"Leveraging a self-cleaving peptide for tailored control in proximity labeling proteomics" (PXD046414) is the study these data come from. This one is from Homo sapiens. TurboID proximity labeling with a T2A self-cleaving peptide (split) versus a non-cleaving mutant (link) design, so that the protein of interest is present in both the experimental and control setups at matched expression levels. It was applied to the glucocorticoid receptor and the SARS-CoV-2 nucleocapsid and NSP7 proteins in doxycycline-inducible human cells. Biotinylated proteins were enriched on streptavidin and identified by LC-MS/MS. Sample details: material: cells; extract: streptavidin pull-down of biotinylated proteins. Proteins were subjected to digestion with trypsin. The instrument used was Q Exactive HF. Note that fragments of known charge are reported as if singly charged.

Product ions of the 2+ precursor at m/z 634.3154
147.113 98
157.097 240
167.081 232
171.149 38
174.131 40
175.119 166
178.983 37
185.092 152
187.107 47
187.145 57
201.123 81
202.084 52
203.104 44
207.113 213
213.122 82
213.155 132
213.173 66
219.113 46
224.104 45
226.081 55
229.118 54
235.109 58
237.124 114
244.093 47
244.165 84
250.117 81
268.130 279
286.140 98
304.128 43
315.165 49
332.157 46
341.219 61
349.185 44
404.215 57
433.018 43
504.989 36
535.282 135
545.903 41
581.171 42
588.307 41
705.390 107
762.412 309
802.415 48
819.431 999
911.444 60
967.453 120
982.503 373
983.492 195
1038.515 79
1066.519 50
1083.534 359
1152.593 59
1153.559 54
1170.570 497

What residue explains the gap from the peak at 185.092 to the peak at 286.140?
For a gap of 101.048, the match is threonine (T), with residue mass 101.048.

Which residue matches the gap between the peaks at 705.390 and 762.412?
The separation is 57.022, consistent with glycine (G) at residue mass 57.021.

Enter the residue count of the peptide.
Peptide length = 13 residues.

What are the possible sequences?
PSTYGGGLSVSSR, probability 99%

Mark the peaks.
175.12 (y1); 349.19 (y3); 535.28 (y5); 705.39 (y7); 762.41 (y8); 819.43 (y9); 982.50 (y10); 1083.53 (y11); 1170.57 (y12); 185.09 (b2); 286.14 (b3); 332.16 (y3-17); 802.42 (y9-17); 1066.52 (y11-17); 1153.56 (y12-17); 167.08 (b2-18); 268.13 (b3-18); 157.10 (a2); 187.11 (int. SV); 201.12 (int. LS); 315.17 (int. GGLS)

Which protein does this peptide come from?
Keratin, type I cytoskeletal 16 (KRT16, P08779), residues 43 to 55.

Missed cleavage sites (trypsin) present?
Count: 0.

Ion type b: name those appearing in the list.
b2 and b3.